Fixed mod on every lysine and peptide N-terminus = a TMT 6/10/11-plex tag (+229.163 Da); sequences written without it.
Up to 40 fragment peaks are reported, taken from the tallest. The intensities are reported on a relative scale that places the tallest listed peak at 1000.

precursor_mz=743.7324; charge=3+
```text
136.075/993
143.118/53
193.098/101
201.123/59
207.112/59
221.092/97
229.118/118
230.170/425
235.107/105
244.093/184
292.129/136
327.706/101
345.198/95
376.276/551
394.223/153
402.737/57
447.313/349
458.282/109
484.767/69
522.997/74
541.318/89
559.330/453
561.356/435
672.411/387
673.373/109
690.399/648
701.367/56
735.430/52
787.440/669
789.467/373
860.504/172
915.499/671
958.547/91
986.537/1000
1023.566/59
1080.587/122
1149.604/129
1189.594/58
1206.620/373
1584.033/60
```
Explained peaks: {"376.28": "y1 +K", "447.31": "y2 +A", "561.36": "y3 +N", "690.40": "y4 +E", "789.47": "y5 +V", "860.50": "y6 +A", "1023.57": "y7 +Y", "1080.59": "y8 +G", "345.20": "b1 +D", "458.28": "b2 +L", "559.33": "b3 +T", "672.41": "b4 +L", "787.44": "b5 +D", "915.50": "b6 +Q", "986.54": "b7 +A", "1149.60": "b8 +Y", "1206.62": "b9 +G", "673.37": "y4-17", "541.32": "b3-18", "1189.59": "b9-17", "958.55": "a7", "193.10": "int YG-28", "201.12": "int LD-28", "207.11": "int AY-28", "221.09": "int YG", "229.12": "int LD", "235.11": "int AY", "244.09": "int DQ", "292.13": "int AYG", "136.08": "immonium Y", "230.17": "whole tag"}
Likeliest peptide: DLTLDQAYGYAVENAK
ID confidence: firm
Modifications: only the fixed ones
Calculated mass: 2228.1731 Da
Precursor error: +1.0 ppm
Matched intensity: 93%
Bond coverage: 15 of 15
From protein: Tryptophan--tRNA ligase, cytoplasmic (WARS1, A0A8C0MJL8)
Location: 210-225
Species: Canis lupus
Order not fixed by the main ion series: none

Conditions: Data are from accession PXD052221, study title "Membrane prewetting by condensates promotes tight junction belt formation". Sample: Canis lupus familiaris. Peptides were generated by digestion with trypsin. Instrument used: Orbitrap Fusion Lumos.